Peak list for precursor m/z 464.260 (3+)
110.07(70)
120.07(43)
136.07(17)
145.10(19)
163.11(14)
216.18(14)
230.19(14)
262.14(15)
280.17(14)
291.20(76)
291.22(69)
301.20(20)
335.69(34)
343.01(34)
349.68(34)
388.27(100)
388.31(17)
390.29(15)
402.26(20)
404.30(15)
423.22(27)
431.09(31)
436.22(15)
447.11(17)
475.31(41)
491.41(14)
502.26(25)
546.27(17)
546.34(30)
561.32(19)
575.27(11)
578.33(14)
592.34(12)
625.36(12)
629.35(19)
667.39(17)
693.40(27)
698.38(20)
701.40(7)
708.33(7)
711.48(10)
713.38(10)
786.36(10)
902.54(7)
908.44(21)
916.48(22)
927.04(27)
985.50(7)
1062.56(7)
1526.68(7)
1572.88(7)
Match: [iTRAQ4plex]-VYGPHFASPK[iTRAQ4plex] (confident, 98%)
PTMs: an iTRAQ 4-plex tag on the N-terminus and an iTRAQ 4-plex tag on K10
Formula: C61[13C]6H99N15[15N]2O15
Monoisotopic mass: 1389.7649 Da
Backbone bonds with an ion: 6 of 9
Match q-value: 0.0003
Precursor neutral mass: 1389.758 Da
Order not fixed by the main ion series: V1-P4
Fragment assignments: {"y2": 388.27, "y1": 291.22, "b5(2+)": 349.68, "y4": 546.34, "y5": 693.40, "b6(2+)": 423.22, "b8(2+)": 502.26, "b7": 916.48, "b5": 698.38, "b4": 561.32, "a1": 216.18, "b8-H2O": 985.50}

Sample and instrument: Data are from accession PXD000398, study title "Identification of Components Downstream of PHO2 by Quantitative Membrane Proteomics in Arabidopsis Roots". Source species: Arabidopsis thaliana. Conditions of this sample: material: root; fraction: SCX fraction 48. The proteins underwent trypsin digestion. Acquisition was done on TripleTOF 5600.